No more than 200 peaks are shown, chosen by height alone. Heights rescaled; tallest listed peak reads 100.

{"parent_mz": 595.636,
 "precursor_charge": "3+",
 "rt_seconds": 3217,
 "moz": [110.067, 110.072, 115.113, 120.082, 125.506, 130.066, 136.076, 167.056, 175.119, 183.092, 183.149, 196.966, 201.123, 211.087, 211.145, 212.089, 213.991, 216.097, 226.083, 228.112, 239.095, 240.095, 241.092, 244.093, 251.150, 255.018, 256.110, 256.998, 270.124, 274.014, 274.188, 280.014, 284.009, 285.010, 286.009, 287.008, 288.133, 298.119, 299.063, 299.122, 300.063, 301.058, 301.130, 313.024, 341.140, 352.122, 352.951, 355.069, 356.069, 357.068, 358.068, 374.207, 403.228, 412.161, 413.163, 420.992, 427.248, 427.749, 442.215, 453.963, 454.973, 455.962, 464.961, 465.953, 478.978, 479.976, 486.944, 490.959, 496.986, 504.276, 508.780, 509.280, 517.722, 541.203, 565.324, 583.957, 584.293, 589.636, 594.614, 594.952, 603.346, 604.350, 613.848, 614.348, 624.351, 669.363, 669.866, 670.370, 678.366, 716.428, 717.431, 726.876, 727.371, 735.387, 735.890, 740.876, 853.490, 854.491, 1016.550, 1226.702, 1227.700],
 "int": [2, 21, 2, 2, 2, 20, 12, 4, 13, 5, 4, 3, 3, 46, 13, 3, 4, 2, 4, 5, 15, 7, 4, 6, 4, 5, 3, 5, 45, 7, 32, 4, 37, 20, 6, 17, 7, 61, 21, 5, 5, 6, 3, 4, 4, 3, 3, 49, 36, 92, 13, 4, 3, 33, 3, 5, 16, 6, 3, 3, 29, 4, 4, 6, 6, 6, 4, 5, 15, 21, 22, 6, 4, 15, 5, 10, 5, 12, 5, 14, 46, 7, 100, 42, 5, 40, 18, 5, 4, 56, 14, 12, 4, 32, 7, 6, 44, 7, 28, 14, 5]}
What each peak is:
  175.119 y1
  274.188 y2
  403.228 y3
  504.276 y4
  603.346 y5
  716.428 y6
  853.490 y7
  427.248 y7++
  1016.550 y8
  508.780 y8++
  565.324 y9++
  1226.702 y10
  613.848 y10++
  678.366 y11++
  735.387 y12++
  669.363 y11-H2O++
  726.876 y12-NH3++
  298.119 b2-H2O
  412.161 b3-H2O
  541.203 b4-H2O
  288.133 a2
  589.636 parent-H2O+++
  183.149 internal PL-CO
  201.123 internal VT
  211.145 internal PL
  216.097 internal NE-CO
  226.083 internal NE-H2O
  244.093 internal NE
  251.150 internal HL
  301.130 internal WN
  374.207 internal PLY
  624.351 internal PLYHL
  110.072 immonium H
  136.076 immonium Y
  299.122 b2-H2O isotope
  413.163 b3-H2O isotope
  427.749 y7++ isotope
  509.280 y8++ isotope
  604.350 y5 isotope
  614.348 y10++ isotope
  669.866 y11-H2O++ isotope
  670.370 y11-H2O++ 2nd isotope
  717.431 y6 isotope
  727.371 y12-NH3++ isotope
  735.890 y12++ isotope
  854.491 y7 isotope
  1227.700 y10 isotope
Candidate sequences:
- [Acetyl]-SWNEPLYHLVTEVR: near certain, 99%
Modified residues: acetylation on the N-terminus
Calculated mass: 1783.8893 Da
Matched intensity: 56%
Bond coverage: 12 of 13
Protein match: Prolactin (PRL, P01236)
Residues: 118-131
Observed mass: 1783.886 Da
Residues the ladder does not order: S1-W2

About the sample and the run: Origin (species): Homo sapiens. The digestion used trypsin. The fragments were produced by HCD.